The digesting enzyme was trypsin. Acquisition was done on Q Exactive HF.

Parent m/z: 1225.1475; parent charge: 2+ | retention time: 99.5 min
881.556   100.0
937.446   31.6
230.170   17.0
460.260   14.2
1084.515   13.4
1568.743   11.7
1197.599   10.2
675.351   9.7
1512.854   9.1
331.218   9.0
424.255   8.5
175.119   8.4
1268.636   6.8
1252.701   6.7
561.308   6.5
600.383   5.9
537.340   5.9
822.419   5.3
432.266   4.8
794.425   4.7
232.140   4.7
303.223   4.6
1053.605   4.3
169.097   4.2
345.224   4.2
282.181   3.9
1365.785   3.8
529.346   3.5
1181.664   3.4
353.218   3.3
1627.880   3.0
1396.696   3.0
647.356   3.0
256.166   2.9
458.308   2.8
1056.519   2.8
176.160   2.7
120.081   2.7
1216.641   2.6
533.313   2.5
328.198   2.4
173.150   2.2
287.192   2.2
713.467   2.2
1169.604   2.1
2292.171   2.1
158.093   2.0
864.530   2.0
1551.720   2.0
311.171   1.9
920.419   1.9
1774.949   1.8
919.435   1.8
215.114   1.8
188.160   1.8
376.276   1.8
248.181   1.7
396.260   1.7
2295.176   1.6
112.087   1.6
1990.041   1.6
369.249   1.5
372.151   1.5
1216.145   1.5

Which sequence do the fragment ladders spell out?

The precursor appears at m/z 1225.1475 with charge 2+; its neutral mass is 2448.280 Da.

Reading from the C-terminal end, the y series starts at water plus a proton (19.018):
y1 175.119: +156.101 = R
y2 232.140: +57.021 = G
y3 345.224: +113.084 = L/I
y4 458.308: +113.084 = L/I
y5 529.346: +71.038 = A
y6 600.383: +71.037 = A
y7 713.467: +113.084 = L/I
y9 881.556: +168.089 = a mass that would fit A + P
y11 1053.605: +172.049 = a mass that would fit D + G
y12 1181.664: +128.059 = Q
y13 1252.701: +71.037 = A
y14 1365.785: +113.084 = L/I
y15 1512.854: +147.069 = F
y16 1627.880: +115.026 = D
y17 1774.949: +147.069 = F
y19 1990.041: +215.092 = a mass that would fit N + T, or Q + S
MH+ minus the last y ion: 459.25 = a mass that would fit E + T, after taking off the terminal +229.16

b ions, from the N-terminus, starting at a proton (1.007):
b1 331.218: +330.211 = T with the terminal +229.16
b2 460.260: +129.042 = E
b3 561.308: +101.048 = T
b4 675.351: +114.043 = N
b5 822.419: +147.068 = F
b6 937.446: +115.027 = D
b7 1084.515: +147.069 = F
b8 1197.599: +113.084 = L/I
b9 1268.636: +71.037 = A
b10 1396.696: +128.060 = Q
b12 1568.743: +172.047 = a mass that would fit D + G

Combined: [TMT6plex]-TETNFDFLAQ[172.047 Da][168.089 Da]LAALLGR. These steps give only the mass of each gap. L is written for L/I.

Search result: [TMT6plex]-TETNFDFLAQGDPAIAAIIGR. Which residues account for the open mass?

172.047 Da is GD, whose residues add up to 172.048.
168.089 Da is PA, whose residues add up to 168.090.
The peptide's calculated mass is 2448.285 Da.

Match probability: 99%
Annotation: {"112.087": "R-NH3 immonium", "120.081": "F immonium", "158.093": "y1-NH3", "169.097": "int(PA)", "175.119": "y1", "215.114": "y2-NH3", "230.170": "tag ion", "232.140": "y2", "256.166": "int(AIA)", "282.181": "int(PAI)", "303.223": "a1", "328.198": "y3-NH3", "331.218": "b1", "345.224": "y3", "353.218": "int(PAIA)", "369.249": "int(IAAI)", "372.151": "int(AQGD)", "424.255": "int(PAIAA)", "432.266": "a2", "458.308": "y4", "460.260": "b2", "529.346": "y5", "533.313": "a3", "537.340": "int(PAIAAI)", "561.308": "b3", "600.383": "y6", "647.356": "a4", "675.351": "b4", "713.467": "y7", "794.425": "a5", "822.419": "b5", "864.530": "y9-NH3", "881.556": "y9", "919.435": "b6-H2O", "920.419": "b6-NH3", "937.446": "b6", "1053.605": "y11", "1056.519": "a7", "1084.515": "b7", "1169.604": "a8", "1181.664": "y12", "1197.599": "b8", "1216.145": "precursor-H2O(2+)", "1216.641": "precursor-NH3(2+)", "1252.701": "y13", "1268.636": "b9", "1365.785": "y14", "1396.696": "b10", "1512.854": "y15", "1551.720": "b12-NH3", "1568.743": "b12", "1627.880": "y16", "1774.949": "y17", "1990.041": "y19"}